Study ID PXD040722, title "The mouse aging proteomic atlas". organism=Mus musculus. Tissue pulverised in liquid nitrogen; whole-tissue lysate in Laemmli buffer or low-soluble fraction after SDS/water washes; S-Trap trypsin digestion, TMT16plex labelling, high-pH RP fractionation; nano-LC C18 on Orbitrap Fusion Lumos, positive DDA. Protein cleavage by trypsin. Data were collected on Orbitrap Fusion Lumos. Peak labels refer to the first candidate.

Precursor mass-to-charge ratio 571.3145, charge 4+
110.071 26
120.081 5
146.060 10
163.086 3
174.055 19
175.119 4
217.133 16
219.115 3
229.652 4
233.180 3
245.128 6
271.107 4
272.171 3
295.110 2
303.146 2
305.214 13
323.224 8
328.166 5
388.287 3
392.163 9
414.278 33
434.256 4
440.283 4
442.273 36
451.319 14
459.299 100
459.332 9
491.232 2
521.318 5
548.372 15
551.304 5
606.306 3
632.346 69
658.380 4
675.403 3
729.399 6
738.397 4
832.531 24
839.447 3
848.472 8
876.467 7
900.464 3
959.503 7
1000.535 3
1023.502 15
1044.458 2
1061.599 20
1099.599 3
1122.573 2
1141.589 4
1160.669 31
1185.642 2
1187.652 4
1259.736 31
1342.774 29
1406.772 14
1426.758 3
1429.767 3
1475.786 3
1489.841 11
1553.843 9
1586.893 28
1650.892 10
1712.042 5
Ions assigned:
* 110.071 = immonium H
* 120.081 = immonium F
* 217.133 = internal PF-CO
* 245.128 = internal PF
* 295.110 = internal FM[Oxidation]
* 305.214 = whole tag
* 392.163 = internal PFM[Oxidation]
* 414.278 = a1
* 442.273 = b1
* 451.319 = y1
* 491.232 = internal PFM[Oxidation]V
* 548.372 = y2
* 632.346 = b2
* 729.399 = b3
* 832.531 = y5
* 848.472 = a4
* 876.467 = b4
* 959.503 = b5-CH4SO
* 1023.502 = b5
* 1061.599 = y7
* 1122.573 = b6
* 1160.669 = y8
* 1259.736 = y9
* 1342.774 = y10-CH4SO
* 1406.772 = y10
* 1489.841 = y11-CH4SO
* 1553.843 = y11
* 1586.893 = y12-CH4SO
* 1650.892 = y12
Proposed peptide: [TMTpro]-HW[Trp->Kynurenin]PFM[Oxidation]VVNDAGRPK[TMTpro]
Confidence in the match: fairly high
Theoretical neutral mass: 2281.2287 Da | Precursor mass error: +0.1 ppm | Share of listed intensity explained: 67% | Protein match: Heat shock cognate 71 kDa protein (Hspa8, P63017) | Organism: Mus musculus | Measured neutral mass: 2281.229 Da